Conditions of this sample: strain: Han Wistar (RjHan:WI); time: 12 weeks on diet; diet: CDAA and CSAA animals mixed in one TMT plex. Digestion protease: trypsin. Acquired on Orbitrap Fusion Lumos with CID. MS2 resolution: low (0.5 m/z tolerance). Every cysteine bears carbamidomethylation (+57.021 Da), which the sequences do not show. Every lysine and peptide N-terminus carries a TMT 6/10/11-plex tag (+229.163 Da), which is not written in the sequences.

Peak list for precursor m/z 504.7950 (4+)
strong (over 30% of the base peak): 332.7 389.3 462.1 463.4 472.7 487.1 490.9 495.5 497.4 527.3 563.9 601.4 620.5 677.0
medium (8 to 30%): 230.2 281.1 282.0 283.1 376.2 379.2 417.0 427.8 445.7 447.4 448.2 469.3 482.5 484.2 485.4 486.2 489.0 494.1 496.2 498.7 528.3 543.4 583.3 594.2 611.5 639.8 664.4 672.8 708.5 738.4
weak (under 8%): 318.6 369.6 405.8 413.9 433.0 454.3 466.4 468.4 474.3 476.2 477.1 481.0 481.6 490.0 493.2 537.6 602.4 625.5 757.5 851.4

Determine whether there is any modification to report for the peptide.
Negative.

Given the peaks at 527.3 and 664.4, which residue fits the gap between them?
The spacing comes out at 137.1. That corresponds to histidine (H), residue mass 137.1.

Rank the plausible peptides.
SPLHLLDCIHVLLTR 99%

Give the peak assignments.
[(332.7, "b4++"), (389.3, "y3"), (445.7, "b6++ or y11-H2O+++"), (472.7, "b10+++"), (485.4, "y4-NH3"), (497.4, "y12+++ or y8-H2O++"), (527.3, "b3"), (528.3, "b3 isotope"), (563.9, "y9++"), (583.3, "b8++ or y5-H2O"), (601.4, "y5"), (602.4, "y5 isotope"), (620.5, "y10++"), (639.8, "b9++"), (664.4, "b4"), (677.0, "y11++"), (708.5, "b10++"), (738.4, "y6"), (851.4, "y7")]

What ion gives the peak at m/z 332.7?
m/z 332.7: b4++, the first 4 residues (SPLH), charge 2+.

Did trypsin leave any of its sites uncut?
There are none.

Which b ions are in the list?
b3, b4, b9 and b10.

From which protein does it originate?
Nuclear pore complex protein Nup155 (Nup155, P37199), residues 1318 to 1332.